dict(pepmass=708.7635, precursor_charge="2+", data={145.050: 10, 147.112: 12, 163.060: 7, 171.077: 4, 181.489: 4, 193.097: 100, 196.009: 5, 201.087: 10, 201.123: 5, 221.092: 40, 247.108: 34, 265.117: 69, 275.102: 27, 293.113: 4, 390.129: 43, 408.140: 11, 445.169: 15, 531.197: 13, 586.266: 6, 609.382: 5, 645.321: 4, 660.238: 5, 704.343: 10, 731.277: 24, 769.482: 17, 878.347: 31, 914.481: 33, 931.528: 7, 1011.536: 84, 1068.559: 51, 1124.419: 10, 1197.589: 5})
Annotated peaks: a2 265.117, b2-H2O 275.102, b2 293.113, b3-H2O 390.129, b3 408.140, y4 531.197, y5 660.238, y6 731.277, y7 878.347
Putative IDs: {"EYDMFAEHTC(+57.02)N": "confident, 99%"}
Molecular formula: C59H81N15O22S2 | Calculated mass: 1415.5122 Da | Error: +0.2 ppm | Matched intensity: 32% | Protein's organism: Caenorhabditis elegans | Neutral mass: 1415.512 Da | Termini: one end was not made by the enzyme

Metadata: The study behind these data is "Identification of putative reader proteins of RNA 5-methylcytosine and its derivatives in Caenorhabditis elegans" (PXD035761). Source organism: Caenorhabditis elegans. RNA pulldown study to find proteins that read 5-methylcytosine (m5C) and its oxidised derivatives (hm5C, hm5Cm, f5C) in C. elegans. Biotinylated RNA baits carrying modified cytosines in single-strand, double-strand and loop contexts were incubated with whole-worm lysates from gravid adults, with beads-only and unmodified-C baits as controls, in biological triplicate. Proteolytic enzyme: trypsin. Source instrument: Q Exactive. Where isotope peaks gave a fragment's charge, it was converted to its singly charged m/z.